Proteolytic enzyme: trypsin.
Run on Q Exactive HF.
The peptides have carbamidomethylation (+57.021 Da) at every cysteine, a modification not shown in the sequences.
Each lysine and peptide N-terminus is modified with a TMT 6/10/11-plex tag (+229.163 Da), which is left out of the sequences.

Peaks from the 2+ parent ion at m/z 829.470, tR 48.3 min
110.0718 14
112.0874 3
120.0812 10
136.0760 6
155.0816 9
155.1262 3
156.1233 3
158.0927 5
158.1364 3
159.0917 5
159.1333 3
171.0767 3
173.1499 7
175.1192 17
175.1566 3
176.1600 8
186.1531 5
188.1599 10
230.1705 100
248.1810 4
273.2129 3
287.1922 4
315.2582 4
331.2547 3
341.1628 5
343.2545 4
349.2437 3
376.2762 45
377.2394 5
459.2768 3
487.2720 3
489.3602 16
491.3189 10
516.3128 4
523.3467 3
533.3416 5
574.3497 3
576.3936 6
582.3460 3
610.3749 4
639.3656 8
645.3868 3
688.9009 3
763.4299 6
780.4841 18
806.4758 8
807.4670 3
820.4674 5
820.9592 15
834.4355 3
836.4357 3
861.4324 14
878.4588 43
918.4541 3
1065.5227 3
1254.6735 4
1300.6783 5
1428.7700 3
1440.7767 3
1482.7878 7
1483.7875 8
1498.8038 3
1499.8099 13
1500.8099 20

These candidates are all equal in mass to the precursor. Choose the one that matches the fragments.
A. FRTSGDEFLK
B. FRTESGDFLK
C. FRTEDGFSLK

Best fit: C
Matched b and y ions per candidate: 4 for A, 5 for B and 8 for C.

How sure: very strong, 99%
Assigned peaks:
112.0874  immonium R-NH3
120.0812  immonium F
230.1705  intact tag
349.2437  a_1
376.2762  y_1
377.2394  b_1
489.3602  y_2
516.3128  b_2-NH3
533.3416  b_2
576.3936  y_3
763.4299  b_4
780.4841  y_5
820.4674  parent-H2O 2+
820.9592  parent-NH3 2+
861.4324  b_5-NH3
878.4588  b_5
918.4541  b_6-NH3
1065.5227  b_7-NH3